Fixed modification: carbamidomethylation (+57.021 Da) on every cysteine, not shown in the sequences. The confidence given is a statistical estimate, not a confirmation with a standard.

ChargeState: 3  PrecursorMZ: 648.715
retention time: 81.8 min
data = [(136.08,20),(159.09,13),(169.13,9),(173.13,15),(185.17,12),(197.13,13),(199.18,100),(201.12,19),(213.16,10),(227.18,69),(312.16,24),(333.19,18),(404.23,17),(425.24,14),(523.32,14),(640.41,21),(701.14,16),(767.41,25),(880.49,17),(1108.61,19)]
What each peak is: 333.19 = y2 +WK, 404.23 = y3 +A, 767.41 = y6 +TYV, 880.49 = y7 +L, 1108.61 = y9 +DI, 227.18 = b2 +LL, 640.41 = b6, 199.18 = a2, 169.13 = internal-PV-CO, 185.17 = internal-IV-CO, 197.13 = internal-PV, 213.16 = internal-IV, 312.16 = internal-PVD, 425.24 = internal-PVDI, 136.08 = immonium Y, 159.09 = immonium W
Potential peptides:
  LLIVSNPVDILTYVAWK, probability 90%
Mods: none
Elemental formula: C94H150N20O24
Share of listed intensity explained: 86%
Backbone bonds with an ion: 7 of 16
Source protein: L-lactate dehydrogenase A chain (Ldha, P06151)
Species: Mus musculus
Precursor neutral mass: 1943.123 Da
Order not fixed by the main ion series: I3-N6, P7-V8, D9-I10, T12-V14, W16-K17

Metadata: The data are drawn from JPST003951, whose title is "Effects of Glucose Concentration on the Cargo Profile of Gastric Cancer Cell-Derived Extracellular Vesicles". This one is from Mus musculus. EVs isolated from conditioned media of GAN-KP cells; proteins analysed by LC-MS/MS on a Q Exactive and searched against SwissProt Mus musculus. Recorded for this sample: strain: GAN-KP gastric cancer cells; material: extracellular vesicles from conditioned medium. Enzymatic digestion was performed using trypsin. The spectra were recorded on Q Exactive.